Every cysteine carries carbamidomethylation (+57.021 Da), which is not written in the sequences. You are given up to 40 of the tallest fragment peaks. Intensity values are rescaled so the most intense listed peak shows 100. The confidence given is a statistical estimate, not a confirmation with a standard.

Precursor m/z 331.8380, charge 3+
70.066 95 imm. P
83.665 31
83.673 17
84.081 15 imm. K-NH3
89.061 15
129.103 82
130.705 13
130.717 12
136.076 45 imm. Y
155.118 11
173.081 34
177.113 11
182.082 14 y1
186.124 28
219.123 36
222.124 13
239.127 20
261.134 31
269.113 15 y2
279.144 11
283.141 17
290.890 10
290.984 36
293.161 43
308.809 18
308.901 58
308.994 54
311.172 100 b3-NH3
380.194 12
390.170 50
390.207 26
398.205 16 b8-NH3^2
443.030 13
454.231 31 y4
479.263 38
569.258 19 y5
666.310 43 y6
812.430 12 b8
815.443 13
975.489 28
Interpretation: QKAPDGKSY - 0.99
PTMs: none
Elemental formula: C43H68N12O15
Theoretical neutral mass: 992.4927 Da
Precursor error: -0.5 ppm
Backbone bonds with an ion: 5 of 8
Source protein: NmrA-like family domain-containing protein 1 (NMRAL1, Q9HBL8)
Observed mass: 992.492 Da

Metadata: The sample comes from Homo sapiens. These peptides were analyzed without prior protease digestion. The measurements were made on Q Exactive HF.